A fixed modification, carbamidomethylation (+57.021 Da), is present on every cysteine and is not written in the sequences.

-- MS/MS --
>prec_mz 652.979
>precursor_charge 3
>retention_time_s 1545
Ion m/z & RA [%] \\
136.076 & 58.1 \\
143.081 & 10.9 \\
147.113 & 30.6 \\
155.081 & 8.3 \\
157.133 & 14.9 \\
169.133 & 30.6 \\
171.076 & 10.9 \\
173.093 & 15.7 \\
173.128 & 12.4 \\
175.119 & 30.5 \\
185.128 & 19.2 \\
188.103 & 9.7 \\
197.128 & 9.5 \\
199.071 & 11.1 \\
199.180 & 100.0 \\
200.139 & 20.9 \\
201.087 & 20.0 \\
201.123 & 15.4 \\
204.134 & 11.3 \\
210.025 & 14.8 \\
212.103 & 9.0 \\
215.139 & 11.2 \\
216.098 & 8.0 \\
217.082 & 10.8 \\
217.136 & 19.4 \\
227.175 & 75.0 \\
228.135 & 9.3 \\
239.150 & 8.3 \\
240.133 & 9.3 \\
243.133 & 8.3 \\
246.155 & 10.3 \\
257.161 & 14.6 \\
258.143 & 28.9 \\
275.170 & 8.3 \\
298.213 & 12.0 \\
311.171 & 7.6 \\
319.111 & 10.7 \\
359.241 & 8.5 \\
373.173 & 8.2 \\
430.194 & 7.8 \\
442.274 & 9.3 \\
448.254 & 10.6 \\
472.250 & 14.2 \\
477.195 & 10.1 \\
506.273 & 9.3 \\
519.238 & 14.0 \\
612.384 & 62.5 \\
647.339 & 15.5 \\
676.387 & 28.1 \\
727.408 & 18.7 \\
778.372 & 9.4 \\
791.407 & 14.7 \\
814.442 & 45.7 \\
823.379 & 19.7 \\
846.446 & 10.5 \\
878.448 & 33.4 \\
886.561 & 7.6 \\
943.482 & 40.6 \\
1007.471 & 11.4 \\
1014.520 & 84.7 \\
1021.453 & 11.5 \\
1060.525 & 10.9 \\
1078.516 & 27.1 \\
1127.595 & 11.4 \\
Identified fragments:
m/z 147.113: y1 +K
m/z 275.170: y2 +Q
m/z 519.238: y4 +ED
m/z 647.339: y5 +K
m/z 778.372: y6 +M
m/z 1021.453: y8 +EN
m/z 173.093: b3²⁺ +KTD
m/z 823.379: b7
m/z 257.161: y2-H2O
m/z 258.143: y2-NH3
m/z 373.173: y3-NH3
m/z 136.076: imm Y
Match: KTDLDSYIENMKEDQK, 0.99
PTMs: none
Matched intensity: 18%
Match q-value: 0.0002
Protein: Heat shock protein 90, putative (PF3D7_1443900, Q8IL32)
Protein positions: 569-584
Organism: Plasmodium falciparum
Order not shown by the fragments: K1-D3, L4-Y7, E9-N10, E13-D14

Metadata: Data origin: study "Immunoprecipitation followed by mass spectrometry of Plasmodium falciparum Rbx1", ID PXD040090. Species sampled: Plasmodium falciparum 3D7. The sample: genotype: episomal PfRbx1-myc expression; treatment: Myc-Trap immunoprecipitation; extract: anti-Myc immunoprecipitate eluate. Proteins were digested with trypsin. Acquisition details: instrument Q Exactive HF, fragmentation HCD.